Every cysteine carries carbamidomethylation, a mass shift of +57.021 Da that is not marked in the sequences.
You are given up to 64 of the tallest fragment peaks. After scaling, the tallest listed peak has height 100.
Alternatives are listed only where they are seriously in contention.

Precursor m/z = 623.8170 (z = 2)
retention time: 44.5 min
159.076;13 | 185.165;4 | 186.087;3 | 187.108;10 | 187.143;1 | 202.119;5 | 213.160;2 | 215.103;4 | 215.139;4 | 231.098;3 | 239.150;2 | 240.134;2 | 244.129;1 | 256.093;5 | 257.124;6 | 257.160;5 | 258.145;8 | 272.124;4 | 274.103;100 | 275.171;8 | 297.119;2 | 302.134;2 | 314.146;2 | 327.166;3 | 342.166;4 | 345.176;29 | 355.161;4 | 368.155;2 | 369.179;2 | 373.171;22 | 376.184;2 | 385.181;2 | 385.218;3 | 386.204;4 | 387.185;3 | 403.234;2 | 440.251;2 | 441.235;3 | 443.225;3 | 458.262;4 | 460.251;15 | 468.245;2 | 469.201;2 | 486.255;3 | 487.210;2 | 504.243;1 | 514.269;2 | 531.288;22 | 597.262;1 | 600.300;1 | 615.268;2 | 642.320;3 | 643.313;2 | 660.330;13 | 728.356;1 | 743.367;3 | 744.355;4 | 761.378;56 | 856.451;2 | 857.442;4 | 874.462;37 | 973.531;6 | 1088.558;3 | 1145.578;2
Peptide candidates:
- TGDVITEAGQQK, probability 99%
Mods: none
Chemical formula: C51H87N15O21
Error: -0.5 ppm
Cleavages seen: 10 of 11
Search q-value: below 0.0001
Observed mass: 1245.619 Da
Peak identities: 159.076 b2+ | 185.165 internal VI-CO | 186.087 internal GQ | 187.108 internal DV-CO | 187.143 internal IT-CO | 213.160 internal VI | 215.103 internal DV | 215.139 internal IT | 231.098 internal TE | 256.093 b3-H2O+ | 257.124 internal QQ | 257.160 y2-H2O+ | 258.145 y2-NH3+ | 272.124 internal GDV | 274.103 b3+ | 275.171 y2+ | 302.134 internal TEA | 314.146 internal GQQ | 345.176 a4+ | 355.161 b4-H2O+ | 373.171 b4+ | 385.181 internal AGQQ | 385.218 y3-H2O+ | 386.204 y3-NH3+ | 403.234 y3+ | 443.225 y4-NH3+ | 458.262 a5+ | 460.251 y4+ | 468.245 b5-H2O+ | 486.255 b5+ | 531.288 y5+ | 642.320 y6-H2O+ | 660.330 y6+ | 743.367 y7-H2O+ | 744.355 y7-NH3+ | 761.378 y7+ | 856.451 y8-H2O+ | 857.442 y8-NH3+ | 874.462 y8+ | 973.531 y9+ | 1088.558 y10+ | 1145.578 y11+

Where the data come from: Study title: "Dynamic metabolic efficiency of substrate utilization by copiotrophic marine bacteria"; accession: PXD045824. Species in the dataset: Alteromonas macleodii and Ruegeria pomeroyi DSS-3. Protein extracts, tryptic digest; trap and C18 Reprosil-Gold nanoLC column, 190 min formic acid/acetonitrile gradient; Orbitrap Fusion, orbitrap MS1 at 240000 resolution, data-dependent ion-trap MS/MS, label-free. Experimental condition: strain: DSS-3; material: cells; medium: glucose + acetate. Protease for the digest: trypsin. Acquisition instrument: Orbitrap Fusion.